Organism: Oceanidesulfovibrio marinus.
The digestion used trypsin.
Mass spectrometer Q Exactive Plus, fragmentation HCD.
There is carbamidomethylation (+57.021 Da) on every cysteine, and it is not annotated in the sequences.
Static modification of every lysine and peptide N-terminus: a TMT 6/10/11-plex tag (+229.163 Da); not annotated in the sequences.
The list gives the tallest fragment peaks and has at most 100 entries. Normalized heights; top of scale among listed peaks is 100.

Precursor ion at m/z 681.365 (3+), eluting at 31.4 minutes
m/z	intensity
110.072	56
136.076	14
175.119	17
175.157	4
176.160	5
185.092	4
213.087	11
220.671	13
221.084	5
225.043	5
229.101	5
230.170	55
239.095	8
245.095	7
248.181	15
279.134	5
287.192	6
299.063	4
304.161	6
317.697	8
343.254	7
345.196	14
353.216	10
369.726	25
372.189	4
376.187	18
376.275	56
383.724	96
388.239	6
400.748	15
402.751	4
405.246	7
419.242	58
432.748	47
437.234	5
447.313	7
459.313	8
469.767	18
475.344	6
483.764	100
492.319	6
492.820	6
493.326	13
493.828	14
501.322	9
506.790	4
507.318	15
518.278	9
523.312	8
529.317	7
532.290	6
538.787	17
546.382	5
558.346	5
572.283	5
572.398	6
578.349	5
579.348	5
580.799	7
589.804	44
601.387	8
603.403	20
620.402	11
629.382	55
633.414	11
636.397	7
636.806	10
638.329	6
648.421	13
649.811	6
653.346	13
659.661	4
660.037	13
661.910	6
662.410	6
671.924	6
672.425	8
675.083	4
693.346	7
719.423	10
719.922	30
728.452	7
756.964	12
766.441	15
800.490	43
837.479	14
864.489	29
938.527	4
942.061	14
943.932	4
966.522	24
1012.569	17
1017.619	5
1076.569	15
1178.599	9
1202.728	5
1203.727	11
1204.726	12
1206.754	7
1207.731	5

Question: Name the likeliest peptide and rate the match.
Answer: ITGGAHAEPDPM(ox)LMK
P(correct): 85%
Other possibilities: ITGGAHAEPDPMLM(ox)K (prob. 15%)

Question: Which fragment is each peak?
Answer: 110.07 -> Imm-H | 185.09 -> int. PD-CO | 213.09 -> int. PD | 230.17 -> intact tag | 245.10 -> int. PM(ox) | 343.25 -> b1 | 376.28 -> y1 | 383.72 -> b6²⁺ | 400.75 -> y5-CH4SO²⁺ | 419.24 -> b7²⁺ | 432.75 -> y5²⁺ | 483.76 -> b8²⁺ | 501.32 -> b3 | 506.79 -> y7-CH4SO²⁺ | 507.32 -> y2 | 532.29 -> b9²⁺ | 538.79 -> y7²⁺ | 558.35 -> b4 | 580.80 -> b10-H2O²⁺ | 589.80 -> b10²⁺ | 601.39 -> a5 | 620.40 -> y3 | 629.38 -> b5 | 638.33 -> b11²⁺ | 660.04 -> precursor-CH4SO³⁺ | 766.44 -> b6 | 800.49 -> y5-CH4SO | 837.48 -> b7 | 864.49 -> y5 | 938.53 -> a8 | 966.52 -> b8 | 1012.57 -> y7-CH4SO | 1076.57 -> y7 | 1178.60 -> b10

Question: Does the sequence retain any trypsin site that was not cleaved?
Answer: None.

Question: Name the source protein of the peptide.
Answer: Helix-turn-helix transcriptional regulator (E8L03_05965, A0ABX6NEA5), residues 245 to 259; it is shared, with other genes numbering 1.

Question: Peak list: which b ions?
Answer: b1, b3, b4, b5, b6, b7, b8, b9, b10 and b11.